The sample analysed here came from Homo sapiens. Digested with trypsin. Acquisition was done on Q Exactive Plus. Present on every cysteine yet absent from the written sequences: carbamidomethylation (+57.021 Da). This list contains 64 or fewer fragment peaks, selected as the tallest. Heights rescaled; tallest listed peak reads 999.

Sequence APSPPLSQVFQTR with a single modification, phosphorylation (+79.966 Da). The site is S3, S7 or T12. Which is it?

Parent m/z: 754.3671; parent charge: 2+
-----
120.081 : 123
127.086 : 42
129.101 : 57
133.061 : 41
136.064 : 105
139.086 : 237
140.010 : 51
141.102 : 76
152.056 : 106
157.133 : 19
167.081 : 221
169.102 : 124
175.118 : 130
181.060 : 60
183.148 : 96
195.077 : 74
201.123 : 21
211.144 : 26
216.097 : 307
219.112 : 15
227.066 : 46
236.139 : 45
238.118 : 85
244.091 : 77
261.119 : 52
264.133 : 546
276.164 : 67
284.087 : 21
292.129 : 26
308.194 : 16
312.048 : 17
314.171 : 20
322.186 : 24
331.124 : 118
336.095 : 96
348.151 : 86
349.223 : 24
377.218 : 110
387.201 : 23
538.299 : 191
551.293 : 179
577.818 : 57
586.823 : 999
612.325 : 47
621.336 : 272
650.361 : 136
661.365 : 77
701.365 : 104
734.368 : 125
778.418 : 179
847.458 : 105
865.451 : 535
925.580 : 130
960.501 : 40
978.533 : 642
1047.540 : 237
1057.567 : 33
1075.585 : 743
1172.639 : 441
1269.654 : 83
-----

The modified residue is S3: APS(+79.97)PPLSQVFQTR. The assignment to S3 agrees with y10^2+ at 586.823, y8 at 978.533 and y9 at 1075.585, while the assignment to S7 does not. Placement on S3 fits y10^2+ at 586.823, y8 at 978.533 and y9 at 1075.585; placement on T12 does not.

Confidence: very strong, 99%
Explained peaks: 175.118 [y1 +R], 276.164 [y2 +T], 551.293 [y4 +FQ], 650.361 [y5 +V], 778.418 [y6 +Q], 865.451 [y7 +S], 978.533 [y8 +L], 1075.585 [y9 +P], 538.299 [y9^2+], 1172.639 [y10 +P], 586.823 [y10^2+], 336.095 [b3 +APS(+79.97)], 387.201 [y3-NH3], 1057.567 [y9-H2O], 577.818 [y10-H2O^2+], 621.336 [y11-H3PO4^2+], 238.118 [b3-H3PO4], 141.102 [a2], 183.148 [int PL-CO], 201.123 [int LS], 211.144 [int PL], 216.097 [int SQ], 308.194 [int PPL], 120.081 [Imm-F]